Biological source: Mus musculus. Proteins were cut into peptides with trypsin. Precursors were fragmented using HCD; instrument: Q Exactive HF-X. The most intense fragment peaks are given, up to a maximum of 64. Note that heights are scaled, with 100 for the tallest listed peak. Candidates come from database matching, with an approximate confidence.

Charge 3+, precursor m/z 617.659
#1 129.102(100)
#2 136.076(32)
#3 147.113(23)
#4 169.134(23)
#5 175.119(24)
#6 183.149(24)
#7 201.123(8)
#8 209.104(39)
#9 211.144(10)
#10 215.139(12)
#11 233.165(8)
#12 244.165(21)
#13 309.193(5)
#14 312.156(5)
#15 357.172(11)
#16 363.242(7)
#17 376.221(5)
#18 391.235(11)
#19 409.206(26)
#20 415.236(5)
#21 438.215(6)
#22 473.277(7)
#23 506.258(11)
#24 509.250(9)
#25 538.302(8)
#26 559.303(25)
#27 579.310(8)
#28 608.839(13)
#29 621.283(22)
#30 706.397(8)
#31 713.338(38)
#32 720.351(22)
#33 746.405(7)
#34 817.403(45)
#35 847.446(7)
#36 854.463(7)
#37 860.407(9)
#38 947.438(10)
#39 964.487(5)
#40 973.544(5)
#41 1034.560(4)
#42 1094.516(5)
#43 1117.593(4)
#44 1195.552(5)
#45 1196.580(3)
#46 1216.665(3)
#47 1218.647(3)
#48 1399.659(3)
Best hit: KLPLGFTFSFPCHQTK
Match confidence: 0.99
Alternative assignments: none in contention
PTMs: none; Cleavages seen: 8 of 15; Protein match: Hexokinase-2 (Hk2, O08528); Location: 147-162; Observed mass: 1849.955 Da
Matched peaks:
#1 129.102(100) (y1-H2O)
#2 136.076(32) (?)
#3 147.113(23) (y1)
#4 169.134(23) (?)
#5 175.119(24) (?)
#6 183.149(24) (?)
#7 201.123(8) (?)
#8 209.104(39) (?)
#9 211.144(10) (?)
#10 215.139(12) (?)
#11 233.165(8) (?)
#12 244.165(21) (?)
#13 309.193(5) (?)
#14 312.156(5) (?)
#15 357.172(11) (y6^2)
#16 363.242(7) (?)
#17 376.221(5) (y3)
#18 391.235(11) (?)
#19 409.206(26) (?)
#20 415.236(5) (?)
#21 438.215(6) (?)
#22 473.277(7) (?)
#23 506.258(11) (?)
#24 509.250(9) (?)
#25 538.302(8) (?)
#26 559.303(25) (?)
#27 579.310(8) (?)
#28 608.839(13) (?)
#29 621.283(22) (?)
#30 706.397(8) (?)
#31 713.338(38) (y6)
#32 720.351(22) (?)
#33 746.405(7) (?)
#34 817.403(45) (?)
#35 847.446(7) (?)
#36 854.463(7) (?)
#37 860.407(9) (y7)
#38 947.438(10) (y8)
#39 964.487(5) (?)
#40 973.544(5) (b9-H2O)
#41 1034.560(4) (?)
#42 1094.516(5) (y9)
#43 1117.593(4) (?)
#44 1195.552(5) (y10)
#45 1196.580(3) (?)
#46 1216.665(3) (?)
#47 1218.647(3) (b11-NH3)
#48 1399.659(3) (y12)